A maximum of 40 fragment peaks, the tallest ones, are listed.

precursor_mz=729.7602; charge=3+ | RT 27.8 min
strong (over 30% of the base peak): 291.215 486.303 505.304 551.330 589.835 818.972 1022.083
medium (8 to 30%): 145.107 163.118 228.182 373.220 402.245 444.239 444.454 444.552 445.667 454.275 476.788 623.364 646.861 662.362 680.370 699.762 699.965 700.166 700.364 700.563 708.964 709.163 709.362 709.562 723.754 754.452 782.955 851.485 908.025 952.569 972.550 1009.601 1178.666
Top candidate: (itraq4)-VELHK(itraq4)NPEK(itraq4)EPYK(itraq4) (firm, 99%)
Mods: an iTRAQ 4-plex tag on the N-terminus, an iTRAQ 4-plex tag on K5, an iTRAQ 4-plex tag on K9 and an iTRAQ 4-plex tag on K13 | Monoisotopic mass: 2186.2547 Da | Explained intensity: 67% | Protein: KIF-binding protein (KIFBP, Q96EK5) | Location: 22-34 | Taxon: Homo sapiens | Order not shown by the fragments: P7-E8
Ion assignments: 145.107 (cleaved tag), 291.215 (y1+), 373.220 (b2+), 402.245 (int. EK(itraq4)), 454.275 (y2+), 476.788 (y5++), 486.303 (b3+), 505.304 (b6++), 551.330 (y3+), 589.835 (y7++), 623.364 (b4+), 646.861 (y8++), 662.362 (y4-H2O+), 680.370 (y4+), 723.754 (parent-H2O+++), 754.452 (b9++), 782.955 (y9++), 818.972 (b10++), 851.485 (y10++), 908.025 (y11++), 952.569 (y5+), 972.550 (y12++), 1009.601 (b6+), 1178.666 (y7+)

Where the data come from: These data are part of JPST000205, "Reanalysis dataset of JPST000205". The sample was obtained from Homo sapiens. Conditions of this sample: strain: HCT116; material: cells; health: colorectal cancer; itraq mix: metastatic clone (116, 117) vs non-metastatic parent clone (114, 115). Cleaved with trypsin. Acquisition instrument: LTQ Orbitrap Velos.